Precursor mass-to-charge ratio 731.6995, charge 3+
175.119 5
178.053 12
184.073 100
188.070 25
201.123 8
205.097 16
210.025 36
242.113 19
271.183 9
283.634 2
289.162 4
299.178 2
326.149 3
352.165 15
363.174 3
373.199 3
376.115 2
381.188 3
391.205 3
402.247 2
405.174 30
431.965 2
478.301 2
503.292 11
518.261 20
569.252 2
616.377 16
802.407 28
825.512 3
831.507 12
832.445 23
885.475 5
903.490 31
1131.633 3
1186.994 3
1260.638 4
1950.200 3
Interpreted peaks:
m/z 175.119: y1+
m/z 289.162: y2+
m/z 402.247: y3+
m/z 503.292: y4+
m/z 616.377: y5+
m/z 832.445: y7+
m/z 903.490: y8+
m/z 1260.638: y11+
m/z 242.113: b2+
m/z 405.174: b3+
m/z 518.261: b4+
m/z 802.407: b7+
m/z 885.475: y8-H2O+
m/z 376.115: internal MED
Proposed sequence: (+26)-TNYIVNAMEDIATDITLNR (0.85)
Backbone bonds with an ion: 12 of 18

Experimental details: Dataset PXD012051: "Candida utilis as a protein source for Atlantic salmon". Sample from Salmo salar. Conditions of this sample: material: blood plasma. Protease for the digest: trypsin. The mass spectrometer was Q Exactive.